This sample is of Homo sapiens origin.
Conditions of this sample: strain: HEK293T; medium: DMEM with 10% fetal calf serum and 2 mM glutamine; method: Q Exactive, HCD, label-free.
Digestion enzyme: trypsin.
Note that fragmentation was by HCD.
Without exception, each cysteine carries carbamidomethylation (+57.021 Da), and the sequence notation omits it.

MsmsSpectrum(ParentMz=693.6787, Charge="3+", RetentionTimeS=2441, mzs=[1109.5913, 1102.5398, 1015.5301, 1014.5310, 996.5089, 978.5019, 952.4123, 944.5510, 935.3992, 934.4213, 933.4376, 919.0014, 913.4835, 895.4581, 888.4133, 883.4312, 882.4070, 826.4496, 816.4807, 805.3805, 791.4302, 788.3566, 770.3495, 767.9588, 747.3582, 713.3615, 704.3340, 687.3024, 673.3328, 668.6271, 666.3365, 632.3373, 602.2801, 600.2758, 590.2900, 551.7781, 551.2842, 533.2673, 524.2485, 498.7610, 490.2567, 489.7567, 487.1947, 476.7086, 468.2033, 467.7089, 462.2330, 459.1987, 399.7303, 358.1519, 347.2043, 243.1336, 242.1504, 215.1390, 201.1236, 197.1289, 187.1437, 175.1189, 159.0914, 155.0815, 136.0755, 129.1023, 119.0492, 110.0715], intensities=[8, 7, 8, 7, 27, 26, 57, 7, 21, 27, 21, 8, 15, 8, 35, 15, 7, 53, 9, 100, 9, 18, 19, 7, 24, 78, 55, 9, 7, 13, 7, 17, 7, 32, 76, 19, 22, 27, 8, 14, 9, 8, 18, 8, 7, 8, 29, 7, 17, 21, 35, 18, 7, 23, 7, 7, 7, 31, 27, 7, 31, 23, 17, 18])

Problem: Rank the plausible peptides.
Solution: YGHELLISTLM(ox)TNGADTAR
Match probability: 99%

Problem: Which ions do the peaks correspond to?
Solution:
175.1189 y1 +R
347.2043 y3 +TA
462.2330 y4 +D
533.2673 y5 +A
590.2900 y6 +G
704.3340 y7 +N
805.3805 y8 +T
952.4123 y9 +M(ox)
476.7086 y9++
358.1519 b3 +YGH
487.1947 b4 +E
600.2758 b5 +L
713.3615 b6 +L
826.4496 b7 +I
913.4835 b8 +S
1014.5310 b9 +T
687.3024 y7-NH3
788.3566 y8-NH3
888.4133 y9-CH4SO
935.3992 y9-NH3
467.7089 y9-H2O++
468.2033 y9-NH3++
524.2485 y10-H2O++
895.4581 b8-H2O
996.5089 b9-H2O
498.7610 b9-H2O++
1109.5913 b10-H2O
459.1987 a4
187.1437 TL-CO internal
197.1289 TL-H2O internal
201.1236 IS internal
215.1390 TL internal
243.1336 EL internal
110.0715 immonium H
136.0755 immonium Y
1015.5301 b9 isotope